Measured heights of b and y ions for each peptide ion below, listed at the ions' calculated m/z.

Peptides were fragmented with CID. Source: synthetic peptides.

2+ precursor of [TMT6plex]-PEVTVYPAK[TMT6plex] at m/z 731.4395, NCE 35
376.2757,400 (y1)
447.3128,50 (y2)
456.2656,470 (b2)
544.3656,999 (y3)
555.3340,440 (b3)
656.3817,400 (b4)
707.4290,879 (y4)
755.4501,539 (b5)
806.4974,230 (y5)
907.5450,529 (y6)
918.5134,739 (b6)
1006.6135,280 (y7)
1015.5662,30 (b7)
1086.6033,100 (b8)
1135.6560,40 (y8)

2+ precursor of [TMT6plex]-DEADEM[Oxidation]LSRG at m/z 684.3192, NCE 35
345.1971,125 (b1)
579.2919,125 (y5)
646.8032,250 (b9^2)
660.3038,999 (b4)
708.3345,500 (y6)
789.3464,250 (b5)

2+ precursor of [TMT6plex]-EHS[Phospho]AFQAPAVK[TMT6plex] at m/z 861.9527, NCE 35
357.7392,10 (y5^2)
359.2128,120 (b1)
376.2757,549 (y1)
475.3441,120 (y2)
495.3027,40 (y7^2)
496.2717,200 (b2)
505.2207,20 (b6^2)
530.8213,10 (y8^2)
546.3813,40 (y3)
589.2657,20 (b8^2)
614.3204,20 (y9^2)
643.4340,999 (y4)
663.2701,10 (b3)
674.3184,290 (b10^2)
682.8499,60 (y10^2)
714.4711,460 (y5)
734.3072,130 (b4)
842.5297,250 (y6)
881.3756,140 (b5)
989.5981,150 (y7)
1009.4342,300 (b6)
1060.6353,400 (y8)
1080.4713,470 (b7)
1227.6337,70 (y9)
1248.5612,50 (b9)
1347.6296,260 (b10)
1364.6925,40 (y10)

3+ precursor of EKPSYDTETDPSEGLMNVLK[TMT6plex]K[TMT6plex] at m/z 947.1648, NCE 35
360.6636,20 (b6^2)
376.2757,70 (y1)
423.8125,10 (y3^2)
473.3467,20 (y4^2)
530.3682,30 (y5^2)
595.8884,50 (y6^2)
632.2724,10 (b11^2)
652.4304,10 (y7^2)
675.7885,10 (b12^2)
680.9412,110 (y8^2)
720.3199,10 (b6)
733.5336,70 (y2)
740.3098,20 (b13^2)
745.4625,30 (y9^2)
768.8204,20 (b14^2)
788.9785,30 (y10^2)
821.3676,160 (b7)
825.3625,20 (b15^2)
837.5049,999 (y11^2)
846.6177,120 (y3)
890.8828,20 (b16^2)
895.0183,60 (y12^2)
997.4384,20 (b18^2)
1010.0635,180 (y14^2)
1051.4579,40 (b9)
1059.7290,70 (y5)
1060.5873,60 (y15^2)
1118.1008,10 (y16^2)
1166.4847,430 (b10)
1190.7695,50 (y6)
1232.6094,90 (b20^2)
1243.1484,30 (y18^2)
1291.6748,10 (y19^2)
1303.8536,10 (y7)
1350.5696,10 (b12)
1360.8750,30 (y8)
1479.6122,20 (b13)
1536.6337,10 (b14)
1674.0024,30 (y11)

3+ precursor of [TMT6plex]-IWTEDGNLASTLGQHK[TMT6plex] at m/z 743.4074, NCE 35
257.1710,110 (y2^2)
321.2003,20 (y3^2)
343.2543,280 (b1)
349.7110,120 (y4^2)
376.2757,659 (y1)
456.7769,80 (y6^2)
513.3347,719 (y2)
529.3336,180 (b2)
535.8114,130 (y8^2)
592.3535,70 (y9^2)
630.3813,220 (b3)
641.3932,240 (y3)
677.8857,470 (y11^2)
698.4147,999 (y4)
735.3991,240 (y12^2)
759.4238,160 (b4)
799.9204,80 (y13^2)
811.4988,310 (y5)
850.4443,140 (y14^2)
874.4508,270 (b5)
912.5464,210 (y6)
926.9732,260 (b15^2)
931.4723,80 (b6)
943.4839,509 (y15^2)
999.5784,400 (y7)
1045.5151,450 (b7)
1070.6156,110 (y8)
1158.5992,170 (b8)
1183.6996,10 (y9)
1229.6364,190 (b9)
1316.6685,60 (b10)
1417.7161,30 (b11)
1530.8002,40 (b12)
1587.8217,40 (b13)
1715.8801,50 (b14)

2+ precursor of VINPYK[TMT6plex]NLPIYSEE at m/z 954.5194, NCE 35
327.2027,10 (b3)
364.1351,10 (y3)
424.2554,10 (b4)
527.1984,110 (y4)
529.8134,40 (b7^2)
586.3555,70 (b8^2)
587.3188,20 (b5)
634.8818,50 (b9^2)
640.2825,20 (y5)
661.3637,30 (y9^2)
691.4239,110 (b10^2)
737.3352,849 (y6)
742.8953,50 (y10^2)
772.9556,180 (b11^2)
791.4218,609 (y11^2)
816.4716,190 (b12^2)
848.4432,350 (y12^2)
850.4193,130 (y7)
880.9929,340 (b13^2)
904.9852,110 (y13^2)
944.5767,120 (b6)
964.4622,20 (y8)
1058.6196,110 (b7)
1171.7036,999 (b8)
1321.7201,40 (y9)
1381.8405,210 (b10)
1484.7834,10 (y10)
1544.9038,30 (b11)
1581.8362,60 (y11)
1695.8792,10 (y12)

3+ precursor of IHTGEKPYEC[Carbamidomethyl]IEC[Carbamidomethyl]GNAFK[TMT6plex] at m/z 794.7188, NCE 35
376.2757,280 (y1)
382.2085,20 (b7^2)
463.2418,70 (y6^2)
523.3442,490 (y2)
527.7631,10 (y7^2)
528.2615,110 (b9^2)
538.2620,10 (b5)
584.3051,20 (y8^2)
594.3813,250 (y3)
608.2768,350 (b10^2)
664.3204,150 (y9^2)
666.3569,260 (b6)
708.4242,120 (y4)
728.8417,30 (y10^2)
729.3401,629 (b12^2)
763.4097,160 (b7)
765.4457,320 (y5)
809.3554,190 (b13^2)
810.3734,70 (y11^2)
837.8661,150 (b14^2)
858.8998,130 (y12^2)
894.8876,430 (b15^2)
922.9473,40 (y13^2)
925.4763,300 (y6)
926.4730,180 (b8)
930.4062,999 (b16^2)
1003.9404,330 (b17^2)
1054.5189,210 (y7)
1055.5156,210 (b9)
1167.6029,30 (y8)
1215.5463,30 (b10)
1327.6337,20 (y9)
1328.6304,60 (b11)
1457.6730,50 (b12)

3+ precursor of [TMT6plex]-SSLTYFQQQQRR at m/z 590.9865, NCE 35
175.1190,81 (y1)
230.1430,122 (y3^2)
294.1722,13 (y4^2)
317.2022,54 (b1)
331.2201,27 (y2)
358.2015,40 (y5^2)
404.2343,135 (b2)
422.2308,54 (y6^2)
459.2786,40 (y3)
495.7650,95 (y7^2)
517.3184,230 (b3)
577.2967,567 (y8^2)
618.3660,580 (b4)
627.8206,81 (y9^2)
684.3625,108 (y10^2)
715.3958,27 (y5)
727.8786,122 (y11^2)
781.4293,770 (b5)
798.9202,999 (b11^2)
843.4543,13 (y6)
928.4977,230 (b6)
1056.5563,81 (b7)
1184.6149,27 (b8)
1312.6735,13 (b9)
1440.7321,13 (b10)

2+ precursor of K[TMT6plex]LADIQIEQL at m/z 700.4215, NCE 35
260.1605,29 (y2)
385.7523,29 (b5^2)
389.2031,29 (y3)
449.7816,59 (b6^2)
471.3492,88 (b2)
502.2871,29 (y4)
506.3236,206 (b7^2)
542.3864,59 (b3)
570.8449,323 (b8^2)
630.3457,88 (y5)
634.8742,999 (b9^2)
657.4133,294 (b4)
770.4974,118 (b5)
898.5559,147 (b6)
929.4938,29 (y8)
1011.6400,206 (b7)
1140.6826,147 (b8)

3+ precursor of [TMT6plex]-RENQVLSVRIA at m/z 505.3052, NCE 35
193.6393,32 (b1^2)
203.1390,32 (y2)
229.6579,111 (y4^2)
258.1606,79 (b2^2)
273.1739,16 (y5^2)
315.1821,254 (b3^2)
329.7159,32 (y6^2)
359.2401,48 (y3)
379.2113,397 (b4^2)
386.2713,127 (b1)
428.7455,571 (b5^2)
443.2794,111 (y8^2)
458.3085,159 (y4)
485.2876,666 (b6^2)
500.3009,79 (y9^2)
515.3139,32 (b2)
528.8036,508 (b7^2)
545.3406,650 (y5)
564.8222,48 (y10^2)
578.3378,317 (b8^2)
629.3568,63 (b3)
656.3884,79 (b9^2)
658.4246,999 (y6)
712.9304,79 (b10^2)
757.4930,317 (y7)
856.4838,63 (b5)
885.5516,63 (y8)
999.5945,48 (y9)

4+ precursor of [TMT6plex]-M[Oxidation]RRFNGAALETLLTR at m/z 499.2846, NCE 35
175.1190,30 (y1)
195.1290,10 (y3^2)
230.4741,10 (b3^3)
251.6710,30 (y4^2)
276.1666,170 (y2)
279.4969,20 (b4^3)
302.1949,50 (y5^2)
360.1974,20 (b7^3)
377.2056,60 (b1)
383.8765,80 (b8^3)
389.2507,609 (y3)
421.5712,310 (b9^3)
423.2582,10 (y7^2)
458.7767,10 (y8^2)
464.5854,999 (b10^3)
475.7632,30 (b5^2)
487.9439,30 (y13^3)
502.3347,40 (y4)
535.9626,270 (b12^3)
539.7925,30 (b7^2)
573.6573,90 (b13^3)
575.3111,260 (b8^2)
579.8275,20 (y11^2)
603.3824,290 (y5)
607.3398,40 (b14^3)
631.8531,270 (b9^2)
696.3744,559 (b10^2)
732.4250,70 (y6)
746.8983,480 (b11^2)
803.4402,160 (b12^2)

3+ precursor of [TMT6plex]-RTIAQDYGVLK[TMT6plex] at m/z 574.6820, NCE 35
336.2237,10 (b4^2)
376.2757,150 (y1)
386.2713,30 (b1)
400.2530,80 (b5^2)
457.7665,999 (b6^2)
489.3598,280 (y2)
539.2982,160 (b7^2)
567.8089,90 (b8^2)
588.4282,40 (y3)
600.4031,10 (b3)
617.3431,230 (b9^2)
618.3635,30 (y9^2)
645.4497,160 (y4)
671.4402,10 (b4)
673.8851,90 (b10^2)
799.4988,10 (b5)
808.5130,240 (y5)
914.5257,30 (b6)
923.5400,20 (y6)
1134.6105,20 (b8)
1233.6790,10 (b9)

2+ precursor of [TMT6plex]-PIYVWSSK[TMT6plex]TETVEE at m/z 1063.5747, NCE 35
327.2230,20 (b1)
376.1714,30 (y3)
440.3070,140 (b2)
477.2191,10 (y4)
576.3033,50 (y8^2)
603.3704,380 (b3)
619.8193,30 (y9^2)
702.4388,430 (b4)
707.3094,60 (y6)
710.4236,230 (b8^2)
712.8589,10 (y10^2)
760.9475,110 (b9^2)
762.3932,40 (y11^2)
825.4688,719 (b10^2)
875.9926,939 (b11^2)
888.5181,140 (b5)
900.4669,30 (y13^2)
925.5269,609 (b12^2)
975.5501,140 (b6)
990.0482,999 (b13^2)
1151.5994,140 (y8)
1238.6313,230 (y9)
1419.8401,20 (b8)
1424.7107,280 (y10)
1523.7791,120 (y11)
1649.9303,20 (b10)
1686.8424,50 (y12)
1799.9265,20 (y13)

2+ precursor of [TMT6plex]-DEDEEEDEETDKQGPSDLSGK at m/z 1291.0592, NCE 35
474.2397,60 (b2)
589.2667,500 (b3)
718.3093,160 (b4)
803.3655,10 (y15^2)
847.3519,210 (b5)
932.4081,300 (y17^2)
976.3945,230 (b6)
988.4081,20 (b15^2)
996.9294,10 (y18^2)
1091.4214,999 (b7)
1118.9642,110 (y20^2)
1220.4640,240 (b8)
1232.6117,290 (y12)
1349.5066,300 (b9)
1361.6543,130 (y13)
1490.6969,450 (y14)
1565.5812,20 (b11)
1605.7239,150 (y15)
1734.7665,80 (y16)
1863.8091,70 (y17)
1975.8090,50 (b15)
1992.8517,170 (y18)